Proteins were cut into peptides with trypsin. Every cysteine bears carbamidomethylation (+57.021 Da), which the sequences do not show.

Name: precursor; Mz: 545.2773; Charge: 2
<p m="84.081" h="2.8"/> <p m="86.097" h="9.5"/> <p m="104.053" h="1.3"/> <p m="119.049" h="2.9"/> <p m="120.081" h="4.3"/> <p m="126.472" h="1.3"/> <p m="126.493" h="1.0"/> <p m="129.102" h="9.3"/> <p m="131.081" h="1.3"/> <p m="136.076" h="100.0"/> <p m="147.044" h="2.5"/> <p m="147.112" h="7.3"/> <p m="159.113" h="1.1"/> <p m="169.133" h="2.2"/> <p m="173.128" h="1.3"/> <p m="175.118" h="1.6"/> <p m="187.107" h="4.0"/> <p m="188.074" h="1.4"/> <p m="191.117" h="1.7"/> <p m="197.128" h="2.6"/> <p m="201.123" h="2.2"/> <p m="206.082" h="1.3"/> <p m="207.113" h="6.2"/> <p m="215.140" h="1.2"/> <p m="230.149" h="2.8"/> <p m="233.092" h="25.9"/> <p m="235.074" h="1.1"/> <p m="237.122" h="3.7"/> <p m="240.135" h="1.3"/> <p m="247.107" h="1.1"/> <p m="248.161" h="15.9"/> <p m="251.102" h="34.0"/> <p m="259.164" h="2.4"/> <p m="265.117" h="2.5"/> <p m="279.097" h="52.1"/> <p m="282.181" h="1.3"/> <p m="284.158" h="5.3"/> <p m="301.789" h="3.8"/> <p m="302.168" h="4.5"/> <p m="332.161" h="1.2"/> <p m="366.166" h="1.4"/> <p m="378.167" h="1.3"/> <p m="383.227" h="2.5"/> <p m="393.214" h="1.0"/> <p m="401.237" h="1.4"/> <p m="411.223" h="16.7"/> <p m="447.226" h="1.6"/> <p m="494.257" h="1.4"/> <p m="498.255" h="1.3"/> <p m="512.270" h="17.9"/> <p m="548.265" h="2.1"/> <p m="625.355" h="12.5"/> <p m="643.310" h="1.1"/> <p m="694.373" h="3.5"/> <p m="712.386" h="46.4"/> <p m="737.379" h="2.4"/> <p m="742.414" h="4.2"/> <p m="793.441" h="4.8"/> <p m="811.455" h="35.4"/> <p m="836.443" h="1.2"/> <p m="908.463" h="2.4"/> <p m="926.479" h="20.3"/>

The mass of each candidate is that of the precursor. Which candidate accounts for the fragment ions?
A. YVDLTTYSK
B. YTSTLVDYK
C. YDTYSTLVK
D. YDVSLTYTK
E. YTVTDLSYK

YDVSLTYTK, option D.

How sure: confident
Peak identities:
84.081,imm. K-NH3
86.097,imm. L/I
129.102,y1-H2O
136.076,imm. Y
147.112,y1
159.113,internal VS-CO
173.128,internal SL-CO
187.107,internal VS
197.128,internal LT-H2O
201.123,internal SL
215.140,internal LT
230.149,y2-H2O
237.122,internal TY-CO
247.107,internal TY-H2O
248.161,y2
251.102,a2
265.117,internal TY
279.097,b2
284.158,internal SLT-H2O
302.168,internal SLT
366.166,internal TYT
378.167,b3
393.214,y3-H2O
401.237,internal VSLT
411.223,y3
494.257,y4-H2O
512.270,y4
625.355,y5
694.373,y6-H2O
712.386,y6
793.441,y7-H2O
811.455,y7
908.463,y8-H2O
926.479,y8